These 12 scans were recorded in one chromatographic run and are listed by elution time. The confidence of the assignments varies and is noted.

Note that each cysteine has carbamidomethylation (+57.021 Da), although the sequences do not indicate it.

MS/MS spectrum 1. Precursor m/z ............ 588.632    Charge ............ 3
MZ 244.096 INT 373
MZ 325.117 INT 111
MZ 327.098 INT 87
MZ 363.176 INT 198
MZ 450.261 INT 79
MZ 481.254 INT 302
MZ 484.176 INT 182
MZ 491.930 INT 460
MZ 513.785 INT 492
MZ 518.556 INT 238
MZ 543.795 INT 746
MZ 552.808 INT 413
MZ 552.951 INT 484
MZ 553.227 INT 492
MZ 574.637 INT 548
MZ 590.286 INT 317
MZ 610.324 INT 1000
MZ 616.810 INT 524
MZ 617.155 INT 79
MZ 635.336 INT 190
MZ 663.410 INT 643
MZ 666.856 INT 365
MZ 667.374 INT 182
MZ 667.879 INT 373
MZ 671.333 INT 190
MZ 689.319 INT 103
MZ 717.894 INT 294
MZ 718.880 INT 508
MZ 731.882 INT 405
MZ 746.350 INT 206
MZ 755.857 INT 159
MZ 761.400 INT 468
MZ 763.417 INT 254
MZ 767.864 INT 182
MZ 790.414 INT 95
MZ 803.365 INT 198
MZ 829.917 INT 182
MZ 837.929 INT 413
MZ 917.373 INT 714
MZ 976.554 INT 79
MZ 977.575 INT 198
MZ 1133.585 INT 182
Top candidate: ADGSTIN[+0.9840]QNVKTTQASK - tentative
Neutral mass: 1762.874 Da
Matched peaks: 610.324 = y_11++, 543.795 = y_10-H2O++, 552.808 = y_10++, 837.929 = y_16-H2O++, 244.096 = b_3, 666.856 = y_12++, 763.417 = y_7, 635.336 = y_6, 976.554 = y_9

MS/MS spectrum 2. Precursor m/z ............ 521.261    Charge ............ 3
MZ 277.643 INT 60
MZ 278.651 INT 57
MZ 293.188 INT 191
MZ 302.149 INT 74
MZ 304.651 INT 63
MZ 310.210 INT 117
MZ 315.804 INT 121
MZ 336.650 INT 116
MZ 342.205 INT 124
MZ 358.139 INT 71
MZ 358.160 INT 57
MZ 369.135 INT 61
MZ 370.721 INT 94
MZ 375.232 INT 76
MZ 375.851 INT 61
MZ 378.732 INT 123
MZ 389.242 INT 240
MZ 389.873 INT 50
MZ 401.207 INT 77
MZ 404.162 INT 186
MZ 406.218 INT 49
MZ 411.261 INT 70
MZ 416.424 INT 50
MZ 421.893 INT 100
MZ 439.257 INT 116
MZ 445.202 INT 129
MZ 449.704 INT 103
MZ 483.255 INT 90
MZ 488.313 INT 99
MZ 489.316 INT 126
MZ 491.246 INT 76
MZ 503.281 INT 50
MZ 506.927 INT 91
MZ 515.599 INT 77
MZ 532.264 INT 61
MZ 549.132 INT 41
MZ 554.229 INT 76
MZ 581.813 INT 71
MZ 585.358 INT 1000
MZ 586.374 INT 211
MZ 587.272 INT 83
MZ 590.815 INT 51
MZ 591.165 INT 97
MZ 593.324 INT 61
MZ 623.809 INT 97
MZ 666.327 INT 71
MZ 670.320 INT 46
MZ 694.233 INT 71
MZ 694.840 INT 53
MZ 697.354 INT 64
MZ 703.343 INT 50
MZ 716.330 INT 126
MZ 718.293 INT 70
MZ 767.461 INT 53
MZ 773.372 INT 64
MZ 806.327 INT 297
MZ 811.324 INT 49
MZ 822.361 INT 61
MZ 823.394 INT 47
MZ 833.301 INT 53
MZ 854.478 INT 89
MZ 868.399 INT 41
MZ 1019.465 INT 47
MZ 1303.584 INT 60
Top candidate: LKECCDK[+43.0058]PVLEK - tentative
Neutral mass: 1560.761 Da
Matched peaks: 585.358 = y_5, 806.327 = b_6, 389.242 = y_3, 293.188 = y_5++, 716.330 = y_11-NH3++, 342.205 = int(VLE), 378.732 = y_6++, 439.257 = int(PVLE), 488.313 = y_4, 854.478 = y_7-NH3, 587.272 = b_9++, 515.599 = parent-NH3+++, 1303.584 = y_10-NH3

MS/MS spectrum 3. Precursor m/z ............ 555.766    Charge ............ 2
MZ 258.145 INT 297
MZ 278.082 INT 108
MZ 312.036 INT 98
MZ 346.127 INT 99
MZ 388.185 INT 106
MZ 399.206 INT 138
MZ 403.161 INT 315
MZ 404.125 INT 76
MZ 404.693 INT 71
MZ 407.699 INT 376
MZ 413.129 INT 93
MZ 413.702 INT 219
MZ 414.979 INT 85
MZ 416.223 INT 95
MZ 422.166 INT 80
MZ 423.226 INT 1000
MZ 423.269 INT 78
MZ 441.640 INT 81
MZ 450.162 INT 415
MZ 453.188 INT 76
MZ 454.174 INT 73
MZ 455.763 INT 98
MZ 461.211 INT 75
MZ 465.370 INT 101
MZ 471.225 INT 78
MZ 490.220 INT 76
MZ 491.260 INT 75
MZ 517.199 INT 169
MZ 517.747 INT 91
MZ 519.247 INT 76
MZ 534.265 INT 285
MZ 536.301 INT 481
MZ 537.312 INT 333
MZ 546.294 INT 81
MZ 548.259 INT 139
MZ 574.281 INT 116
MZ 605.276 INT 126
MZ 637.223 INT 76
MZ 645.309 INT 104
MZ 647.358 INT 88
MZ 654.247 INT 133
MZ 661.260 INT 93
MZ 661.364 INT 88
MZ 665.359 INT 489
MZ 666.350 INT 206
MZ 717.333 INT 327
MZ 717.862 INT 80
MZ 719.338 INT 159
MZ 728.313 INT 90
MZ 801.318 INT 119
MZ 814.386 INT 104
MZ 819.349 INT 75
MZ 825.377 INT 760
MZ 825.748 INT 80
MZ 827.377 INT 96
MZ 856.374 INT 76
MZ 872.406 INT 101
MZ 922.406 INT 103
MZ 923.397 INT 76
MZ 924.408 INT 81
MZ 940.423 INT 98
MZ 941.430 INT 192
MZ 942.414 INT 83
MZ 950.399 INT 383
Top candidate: K[+43.0058]NCELFEK - good
Backbone bonds with an ion: 4 of 7
Neutral mass: 1109.517 Da
Matched peaks: 423.226 = y_3, 825.377 = y_6, 665.359 = y_5, 536.301 = y_4, 258.145 = y_2-H2O, 922.406 = y_7-NH3, 404.125 = int(NCE), 519.247 = int(ELFE), 461.211 = y_7-H2O++

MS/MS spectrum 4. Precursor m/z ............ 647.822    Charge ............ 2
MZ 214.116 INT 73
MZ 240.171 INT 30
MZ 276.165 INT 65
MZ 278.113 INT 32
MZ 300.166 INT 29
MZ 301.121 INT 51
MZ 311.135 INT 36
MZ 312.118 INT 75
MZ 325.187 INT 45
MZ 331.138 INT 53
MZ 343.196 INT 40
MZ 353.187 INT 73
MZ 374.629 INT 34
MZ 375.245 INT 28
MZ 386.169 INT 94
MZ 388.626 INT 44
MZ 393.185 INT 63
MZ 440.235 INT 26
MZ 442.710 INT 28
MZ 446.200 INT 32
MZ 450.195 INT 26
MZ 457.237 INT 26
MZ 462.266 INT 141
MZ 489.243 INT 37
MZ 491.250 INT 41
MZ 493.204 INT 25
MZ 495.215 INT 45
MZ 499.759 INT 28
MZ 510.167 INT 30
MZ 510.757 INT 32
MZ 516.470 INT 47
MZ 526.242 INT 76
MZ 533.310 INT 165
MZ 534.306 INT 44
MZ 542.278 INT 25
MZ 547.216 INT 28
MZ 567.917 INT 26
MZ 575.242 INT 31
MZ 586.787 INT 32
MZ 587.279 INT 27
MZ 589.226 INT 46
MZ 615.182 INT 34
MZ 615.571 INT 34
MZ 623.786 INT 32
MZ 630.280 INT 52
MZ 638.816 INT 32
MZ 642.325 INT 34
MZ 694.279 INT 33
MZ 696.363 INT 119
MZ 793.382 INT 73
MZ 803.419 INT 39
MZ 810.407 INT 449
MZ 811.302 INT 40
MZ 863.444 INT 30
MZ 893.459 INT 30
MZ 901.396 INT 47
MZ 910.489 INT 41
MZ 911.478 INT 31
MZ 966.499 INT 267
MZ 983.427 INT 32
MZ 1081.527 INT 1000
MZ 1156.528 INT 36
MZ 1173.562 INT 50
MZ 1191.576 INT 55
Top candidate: NVN[+0.9840]GVNYASVTR - firm
Backbone bonds with an ion: 8 of 11
Neutral mass: 1293.629 Da
Matched peaks: 1081.527 = y_10, 810.407 = y_7, 966.499 = y_9, 533.310 = y_5, 462.266 = y_4, 696.363 = y_6, 386.169 = b_4, 312.118 = b_3-NH3, 214.116 = b_2, 793.382 = y_7-NH3, 276.165 = y_2, 311.135 = b_3-H2O, 278.113 = int(NY), 638.816 = parent-H2O++

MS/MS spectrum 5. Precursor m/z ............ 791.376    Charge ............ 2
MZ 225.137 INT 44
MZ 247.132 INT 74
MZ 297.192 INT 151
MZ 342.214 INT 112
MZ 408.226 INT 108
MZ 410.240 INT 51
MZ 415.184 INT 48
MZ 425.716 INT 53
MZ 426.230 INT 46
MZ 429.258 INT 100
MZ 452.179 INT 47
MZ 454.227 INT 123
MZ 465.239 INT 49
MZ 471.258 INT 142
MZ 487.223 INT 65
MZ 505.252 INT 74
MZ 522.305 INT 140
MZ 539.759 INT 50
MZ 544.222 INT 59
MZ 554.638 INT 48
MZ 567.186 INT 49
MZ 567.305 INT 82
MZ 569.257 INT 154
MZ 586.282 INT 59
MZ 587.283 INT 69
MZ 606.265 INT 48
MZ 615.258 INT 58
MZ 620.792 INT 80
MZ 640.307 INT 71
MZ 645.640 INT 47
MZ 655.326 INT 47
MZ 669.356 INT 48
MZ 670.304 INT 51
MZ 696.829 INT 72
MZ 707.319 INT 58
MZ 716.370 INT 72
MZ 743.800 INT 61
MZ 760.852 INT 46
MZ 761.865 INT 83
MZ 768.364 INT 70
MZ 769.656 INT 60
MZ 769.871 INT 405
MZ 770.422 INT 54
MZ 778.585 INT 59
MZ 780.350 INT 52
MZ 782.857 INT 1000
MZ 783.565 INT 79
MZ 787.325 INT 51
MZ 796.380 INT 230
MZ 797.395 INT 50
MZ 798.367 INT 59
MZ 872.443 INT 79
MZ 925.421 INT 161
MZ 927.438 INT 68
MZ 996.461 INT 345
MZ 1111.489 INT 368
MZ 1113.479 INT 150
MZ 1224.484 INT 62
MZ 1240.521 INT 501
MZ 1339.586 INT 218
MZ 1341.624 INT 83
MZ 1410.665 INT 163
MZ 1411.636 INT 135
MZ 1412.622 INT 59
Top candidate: [+43.0058]-KAVEDAENCYLAR - fair; K[+43.0058]AVEDAENCYLAR - speculative
Same sequence; the site is what is uncertain.
Source protein: Signal recognition particle receptor subunit beta (JEQ12_001804, A0A836AQP3)
Neutral mass: 1580.737 Da
Matched peaks (top candidate): 782.857 = parent-NH3++, 1240.521 = y_10, 1111.489 = y_9, 996.461 = y_8, 796.380 = y_6, 1339.586 = y_11, 925.421 = y_7, 569.257 = b_5-NH3, 471.258 = b_4, 522.305 = y_4, 454.227 = b_4-NH3, 342.214 = b_3, 586.282 = b_5, 670.304 = y_11++, 567.186 = int(ENCY), 415.184 = int(AVED), 225.137 = b_2-H2O

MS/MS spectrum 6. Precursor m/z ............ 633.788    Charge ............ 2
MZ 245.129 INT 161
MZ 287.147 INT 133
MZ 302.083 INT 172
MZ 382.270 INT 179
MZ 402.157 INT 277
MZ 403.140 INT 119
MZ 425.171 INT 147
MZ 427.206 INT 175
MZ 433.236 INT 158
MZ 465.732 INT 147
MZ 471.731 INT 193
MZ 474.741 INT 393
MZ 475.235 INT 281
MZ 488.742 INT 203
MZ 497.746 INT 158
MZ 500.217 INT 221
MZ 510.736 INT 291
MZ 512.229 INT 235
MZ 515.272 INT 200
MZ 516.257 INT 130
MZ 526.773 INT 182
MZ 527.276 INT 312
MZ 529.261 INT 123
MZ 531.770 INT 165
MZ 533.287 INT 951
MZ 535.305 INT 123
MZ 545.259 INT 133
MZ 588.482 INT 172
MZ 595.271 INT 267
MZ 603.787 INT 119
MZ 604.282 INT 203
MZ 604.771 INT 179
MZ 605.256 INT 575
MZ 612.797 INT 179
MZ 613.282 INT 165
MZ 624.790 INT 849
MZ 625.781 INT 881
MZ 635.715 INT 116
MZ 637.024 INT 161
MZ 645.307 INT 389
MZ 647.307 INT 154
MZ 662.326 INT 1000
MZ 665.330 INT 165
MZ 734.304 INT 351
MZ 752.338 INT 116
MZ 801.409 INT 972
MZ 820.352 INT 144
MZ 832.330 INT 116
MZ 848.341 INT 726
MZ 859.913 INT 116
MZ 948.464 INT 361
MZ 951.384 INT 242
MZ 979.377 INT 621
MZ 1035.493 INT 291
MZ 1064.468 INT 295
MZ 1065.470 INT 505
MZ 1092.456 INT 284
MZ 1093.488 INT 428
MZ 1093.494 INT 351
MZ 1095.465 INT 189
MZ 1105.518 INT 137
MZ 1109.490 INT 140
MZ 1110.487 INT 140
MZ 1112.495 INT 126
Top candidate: not identified
Neutral mass: 1265.561 Da

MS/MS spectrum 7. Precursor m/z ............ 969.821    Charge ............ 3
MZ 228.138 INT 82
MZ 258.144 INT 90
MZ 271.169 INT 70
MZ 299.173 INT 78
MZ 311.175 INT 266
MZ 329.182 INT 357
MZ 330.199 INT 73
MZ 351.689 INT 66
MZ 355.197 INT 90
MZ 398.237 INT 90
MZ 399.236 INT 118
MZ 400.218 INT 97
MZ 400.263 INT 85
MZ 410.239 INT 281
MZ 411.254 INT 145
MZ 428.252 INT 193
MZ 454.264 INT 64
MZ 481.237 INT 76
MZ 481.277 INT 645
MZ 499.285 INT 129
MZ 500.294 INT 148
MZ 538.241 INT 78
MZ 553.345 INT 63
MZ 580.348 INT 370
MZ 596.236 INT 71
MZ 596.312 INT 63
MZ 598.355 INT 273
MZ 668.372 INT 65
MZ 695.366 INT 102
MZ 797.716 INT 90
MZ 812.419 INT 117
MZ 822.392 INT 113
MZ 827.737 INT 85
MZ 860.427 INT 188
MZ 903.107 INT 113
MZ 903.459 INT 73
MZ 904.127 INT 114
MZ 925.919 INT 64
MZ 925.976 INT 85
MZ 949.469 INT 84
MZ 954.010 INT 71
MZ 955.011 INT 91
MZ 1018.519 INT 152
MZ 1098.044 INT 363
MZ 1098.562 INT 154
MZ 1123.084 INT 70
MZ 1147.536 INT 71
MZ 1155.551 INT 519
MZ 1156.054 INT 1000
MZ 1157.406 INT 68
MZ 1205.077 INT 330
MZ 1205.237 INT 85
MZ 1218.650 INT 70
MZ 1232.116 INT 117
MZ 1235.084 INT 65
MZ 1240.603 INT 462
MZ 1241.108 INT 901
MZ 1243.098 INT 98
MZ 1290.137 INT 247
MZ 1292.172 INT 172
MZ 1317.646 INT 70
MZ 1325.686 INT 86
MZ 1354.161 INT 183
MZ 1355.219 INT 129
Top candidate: TVGAVAVDCQGNLAYATSTGGIVNKMPGR - good
Backbone bonds with an ion: 10 of 28
Neutral mass: 2906.441 Da
Matched peaks: 1156.054 = y_22++ 13C, 1241.108 = y_24++ 13C, 481.277 = b_6-H2O, 1155.551 = y_22++, 1240.603 = y_24++, 580.348 = b_7-H2O, 1098.044 = y_21++, 329.182 = b_4, 1205.077 = y_23++, 410.239 = b_5-H2O, 598.355 = b_7, 311.175 = b_4-H2O, 1290.137 = b_26++, 428.252 = b_5, 1354.161 = y_27++, 499.285 = b_6, 903.107 = y_27+++, 695.366 = b_8-H2O, 258.144 = b_3, 299.173 = int(NLA), 954.010 = y_19++, 351.689 = y_6++

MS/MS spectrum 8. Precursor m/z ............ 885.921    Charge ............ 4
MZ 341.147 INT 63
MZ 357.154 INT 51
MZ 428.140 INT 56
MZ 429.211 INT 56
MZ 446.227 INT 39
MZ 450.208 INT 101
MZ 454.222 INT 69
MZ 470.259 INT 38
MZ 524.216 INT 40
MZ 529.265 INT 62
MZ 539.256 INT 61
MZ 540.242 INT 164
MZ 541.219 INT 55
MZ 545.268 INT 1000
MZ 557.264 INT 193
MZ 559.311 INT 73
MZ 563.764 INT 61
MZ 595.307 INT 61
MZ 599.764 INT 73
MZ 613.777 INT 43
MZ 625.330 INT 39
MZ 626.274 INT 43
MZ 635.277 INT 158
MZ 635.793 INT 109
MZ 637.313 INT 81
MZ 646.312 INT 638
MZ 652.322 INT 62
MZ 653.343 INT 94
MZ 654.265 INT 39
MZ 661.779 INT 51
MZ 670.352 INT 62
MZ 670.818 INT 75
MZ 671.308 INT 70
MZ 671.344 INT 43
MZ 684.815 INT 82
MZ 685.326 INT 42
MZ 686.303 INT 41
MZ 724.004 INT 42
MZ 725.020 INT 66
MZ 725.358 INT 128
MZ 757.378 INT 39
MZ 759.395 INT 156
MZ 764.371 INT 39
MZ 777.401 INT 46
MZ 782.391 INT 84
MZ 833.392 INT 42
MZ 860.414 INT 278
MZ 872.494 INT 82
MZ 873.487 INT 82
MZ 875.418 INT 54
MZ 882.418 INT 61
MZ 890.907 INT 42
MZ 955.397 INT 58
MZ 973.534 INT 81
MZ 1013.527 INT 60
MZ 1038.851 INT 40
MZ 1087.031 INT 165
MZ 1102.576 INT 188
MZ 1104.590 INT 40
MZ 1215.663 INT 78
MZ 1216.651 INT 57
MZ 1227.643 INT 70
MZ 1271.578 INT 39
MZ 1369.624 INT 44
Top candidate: [+43.0058]-SHCIAEVDKDAVPENLPPLTADFAEDKEVCK - speculative
Neutral mass: 3539.655 Da
Matched peaks: 860.414 = y_15++, 1087.031 = y_19++, 635.277 = b_11++, 725.358 = y_19+++ 13C, 684.815 = b_12++, 599.764 = b_10++, 454.222 = y_7++, 725.020 = y_19+++, 341.147 = int(PEN), 595.307 = int(PPLTAD), 955.397 = b_8, 428.140 = b_3, 541.219 = b_4, 626.274 = b_11-H2O++

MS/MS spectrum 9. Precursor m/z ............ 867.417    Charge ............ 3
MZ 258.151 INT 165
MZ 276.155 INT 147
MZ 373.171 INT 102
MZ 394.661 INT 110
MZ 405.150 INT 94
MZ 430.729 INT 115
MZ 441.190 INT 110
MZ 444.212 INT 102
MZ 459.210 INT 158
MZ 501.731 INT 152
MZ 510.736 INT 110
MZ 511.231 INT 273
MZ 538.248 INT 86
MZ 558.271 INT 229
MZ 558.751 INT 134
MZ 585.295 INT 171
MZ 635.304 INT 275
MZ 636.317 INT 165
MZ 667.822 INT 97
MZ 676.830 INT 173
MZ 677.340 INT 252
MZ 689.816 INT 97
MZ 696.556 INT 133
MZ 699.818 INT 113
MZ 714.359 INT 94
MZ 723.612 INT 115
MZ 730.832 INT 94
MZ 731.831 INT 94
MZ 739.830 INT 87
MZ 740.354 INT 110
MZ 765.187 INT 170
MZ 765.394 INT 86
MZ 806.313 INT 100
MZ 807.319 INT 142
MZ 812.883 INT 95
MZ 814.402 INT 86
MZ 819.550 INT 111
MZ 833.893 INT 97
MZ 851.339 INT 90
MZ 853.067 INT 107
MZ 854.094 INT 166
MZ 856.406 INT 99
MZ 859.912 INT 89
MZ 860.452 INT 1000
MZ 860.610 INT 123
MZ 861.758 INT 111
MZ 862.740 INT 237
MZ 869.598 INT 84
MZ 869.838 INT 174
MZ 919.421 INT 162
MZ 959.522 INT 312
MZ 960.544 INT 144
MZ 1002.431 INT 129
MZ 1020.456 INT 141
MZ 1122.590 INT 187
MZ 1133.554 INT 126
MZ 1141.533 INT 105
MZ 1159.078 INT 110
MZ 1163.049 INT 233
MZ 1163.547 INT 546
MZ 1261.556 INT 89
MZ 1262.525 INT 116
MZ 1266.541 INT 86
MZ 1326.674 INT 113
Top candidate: [+43.0058]-RPCFSDLTLDETYVPKPFDEK - fair
Neutral mass: 2599.229 Da
Matched peaks: 860.452 = y_7, 1163.547 = b_19++ 13C, 959.522 = y_8, 635.304 = y_5, 1163.049 = b_19++, 558.271 = b_9-H2O++, 1122.590 = y_9, 676.830 = y_11++, 919.421 = b_7, 459.210 = int(TLDE), 501.731 = b_8-H2O++, 276.155 = y_2, 1020.456 = b_8, 558.751 = b_9-NH3++, 1002.431 = b_8-H2O, 1133.554 = b_9, 430.729 = y_7++, 394.661 = b_6-H2O++, 510.736 = b_8++, 373.171 = y_3-H2O, 806.313 = b_6, 667.822 = y_11-H2O++, 730.832 = b_12-H2O++, 739.830 = b_12++, 538.248 = y_4

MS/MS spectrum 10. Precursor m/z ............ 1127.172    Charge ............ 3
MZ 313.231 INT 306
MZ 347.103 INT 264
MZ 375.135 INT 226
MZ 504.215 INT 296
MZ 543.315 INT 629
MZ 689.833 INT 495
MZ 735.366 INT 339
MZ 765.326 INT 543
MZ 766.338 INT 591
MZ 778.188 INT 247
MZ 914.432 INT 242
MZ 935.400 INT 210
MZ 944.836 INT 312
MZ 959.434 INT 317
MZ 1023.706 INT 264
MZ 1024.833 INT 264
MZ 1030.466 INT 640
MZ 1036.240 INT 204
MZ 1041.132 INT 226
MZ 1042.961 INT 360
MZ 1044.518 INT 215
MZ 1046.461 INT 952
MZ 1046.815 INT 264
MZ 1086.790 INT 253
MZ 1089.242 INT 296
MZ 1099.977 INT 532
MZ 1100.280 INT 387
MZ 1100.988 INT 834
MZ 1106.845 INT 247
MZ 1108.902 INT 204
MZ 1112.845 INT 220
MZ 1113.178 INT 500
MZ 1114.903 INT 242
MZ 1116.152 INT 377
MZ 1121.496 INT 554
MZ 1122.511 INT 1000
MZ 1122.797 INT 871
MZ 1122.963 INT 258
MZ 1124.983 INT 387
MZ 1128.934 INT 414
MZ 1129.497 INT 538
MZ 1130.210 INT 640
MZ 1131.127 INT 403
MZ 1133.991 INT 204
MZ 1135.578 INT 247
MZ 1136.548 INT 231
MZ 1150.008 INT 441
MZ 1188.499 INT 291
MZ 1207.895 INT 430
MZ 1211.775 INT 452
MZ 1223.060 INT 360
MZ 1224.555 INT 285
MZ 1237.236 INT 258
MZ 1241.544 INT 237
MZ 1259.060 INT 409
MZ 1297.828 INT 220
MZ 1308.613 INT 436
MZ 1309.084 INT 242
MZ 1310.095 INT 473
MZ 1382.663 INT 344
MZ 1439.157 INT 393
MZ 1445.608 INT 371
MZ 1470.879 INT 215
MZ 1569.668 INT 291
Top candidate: [+43.0058]-TVMENFVAFVDKCCAADDKEGCFVLEGPK - speculative
Neutral mass: 3378.494 Da
Matched peaks: 543.315 = y_5, 1121.496 = parent-NH3+++, 765.326 = b_6, 1099.977 = y_19++, 689.833 = y_12++, 1223.060 = y_21++, 504.215 = b_4, 935.400 = b_16-NH3++

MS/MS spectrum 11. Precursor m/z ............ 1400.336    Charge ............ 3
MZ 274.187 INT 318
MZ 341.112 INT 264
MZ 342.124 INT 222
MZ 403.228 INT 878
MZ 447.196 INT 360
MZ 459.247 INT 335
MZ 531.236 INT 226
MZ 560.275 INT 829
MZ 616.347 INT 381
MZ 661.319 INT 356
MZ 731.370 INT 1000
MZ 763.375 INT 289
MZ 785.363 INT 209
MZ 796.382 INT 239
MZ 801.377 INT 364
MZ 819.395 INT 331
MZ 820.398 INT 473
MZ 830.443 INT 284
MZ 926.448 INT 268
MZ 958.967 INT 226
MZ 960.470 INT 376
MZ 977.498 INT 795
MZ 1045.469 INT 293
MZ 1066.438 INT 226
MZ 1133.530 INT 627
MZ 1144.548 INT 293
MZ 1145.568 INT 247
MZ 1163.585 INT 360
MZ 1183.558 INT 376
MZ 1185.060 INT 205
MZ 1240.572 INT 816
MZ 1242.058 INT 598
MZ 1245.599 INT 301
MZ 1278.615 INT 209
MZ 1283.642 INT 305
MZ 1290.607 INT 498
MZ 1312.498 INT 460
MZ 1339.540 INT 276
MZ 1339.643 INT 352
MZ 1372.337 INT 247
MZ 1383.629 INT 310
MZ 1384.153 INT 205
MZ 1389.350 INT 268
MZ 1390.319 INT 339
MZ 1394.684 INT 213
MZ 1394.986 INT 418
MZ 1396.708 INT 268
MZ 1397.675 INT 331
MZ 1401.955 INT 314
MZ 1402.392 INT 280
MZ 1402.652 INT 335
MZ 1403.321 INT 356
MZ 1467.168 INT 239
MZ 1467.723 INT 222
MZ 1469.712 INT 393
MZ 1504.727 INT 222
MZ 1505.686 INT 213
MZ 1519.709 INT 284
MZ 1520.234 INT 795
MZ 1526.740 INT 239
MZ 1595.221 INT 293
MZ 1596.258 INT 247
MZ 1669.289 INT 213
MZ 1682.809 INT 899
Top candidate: DSLMITGTPEVTCVVVDVGQDDP[+15.9949]EVQFSWFVDNVEVR picked at isotope +1 - fair; DSLMITGTP[+15.9949]EVTCVVVDVGQDDPEVQFSWFVDNVEVR picked at isotope +1 - speculative
Same sequence; the site is what is uncertain.
Neutral mass: 4197.986 Da (M+1 peak)
Matched peaks (top candidate): 731.370 = y_6, 403.228 = y_3, 560.275 = b_5, 977.498 = y_8, 820.398 = b_8 13C, 616.347 = y_5, 960.470 = y_8-NH3, 801.377 = b_8-H2O, 447.196 = b_4, 1163.585 = y_9, 661.319 = b_6, 819.395 = b_8, 1397.675 = y_11, 274.187 = y_2, 1245.599 = b_12, 1045.469 = b_10, 1144.548 = b_11, 763.375 = y_12++, 830.443 = y_7, 1145.568 = y_9-H2O, 1504.727 = b_14

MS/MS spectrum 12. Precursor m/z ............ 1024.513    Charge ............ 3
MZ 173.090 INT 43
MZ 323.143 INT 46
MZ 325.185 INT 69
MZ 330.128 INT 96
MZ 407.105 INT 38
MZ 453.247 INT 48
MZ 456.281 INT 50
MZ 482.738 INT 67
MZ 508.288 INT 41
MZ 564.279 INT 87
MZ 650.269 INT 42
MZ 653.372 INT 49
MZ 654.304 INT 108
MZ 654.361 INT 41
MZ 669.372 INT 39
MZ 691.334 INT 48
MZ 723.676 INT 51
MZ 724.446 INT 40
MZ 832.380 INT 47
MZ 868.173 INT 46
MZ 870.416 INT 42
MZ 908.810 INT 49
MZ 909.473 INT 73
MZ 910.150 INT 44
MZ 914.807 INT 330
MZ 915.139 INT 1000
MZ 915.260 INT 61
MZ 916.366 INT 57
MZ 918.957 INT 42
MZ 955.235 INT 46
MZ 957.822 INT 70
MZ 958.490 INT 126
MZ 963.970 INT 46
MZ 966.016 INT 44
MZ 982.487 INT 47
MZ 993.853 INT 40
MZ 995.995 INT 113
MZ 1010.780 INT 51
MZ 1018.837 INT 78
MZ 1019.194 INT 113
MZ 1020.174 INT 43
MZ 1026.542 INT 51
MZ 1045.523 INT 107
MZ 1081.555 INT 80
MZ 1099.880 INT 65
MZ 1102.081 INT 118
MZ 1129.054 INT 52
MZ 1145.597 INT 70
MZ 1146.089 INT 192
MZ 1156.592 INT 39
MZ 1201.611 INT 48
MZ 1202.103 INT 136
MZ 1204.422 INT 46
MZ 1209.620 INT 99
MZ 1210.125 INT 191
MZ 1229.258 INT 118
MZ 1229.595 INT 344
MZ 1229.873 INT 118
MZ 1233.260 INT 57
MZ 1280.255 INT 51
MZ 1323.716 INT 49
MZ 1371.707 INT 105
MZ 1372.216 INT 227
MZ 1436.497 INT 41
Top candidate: AEEPNLQSLVSQYFQTVADYGKDLVEK - tentative
Neutral mass: 3070.517 Da
Matched peaks: 915.139 = y_24+++ 13C, 914.807 = y_24+++, 1372.216 = y_24++ 13C, 1210.125 = y_21++ 13C, 1102.081 = y_19++, 995.995 = y_17++, 654.304 = b_6, 1045.523 = y_18++, 1371.707 = y_24++, 1209.620 = y_21++, 330.128 = b_3, 1081.555 = b_10, 1018.837 = parent-NH3+++, 957.822 = y_25+++, 1145.597 = y_20++, 982.487 = b_9, 173.090 = a_2

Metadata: The origin of the sample is Ovis aries. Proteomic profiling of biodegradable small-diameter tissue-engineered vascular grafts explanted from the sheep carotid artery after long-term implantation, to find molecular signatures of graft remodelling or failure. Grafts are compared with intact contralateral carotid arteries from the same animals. Protein cleavage by trypsin. The measurements were made on timsTOF Pro.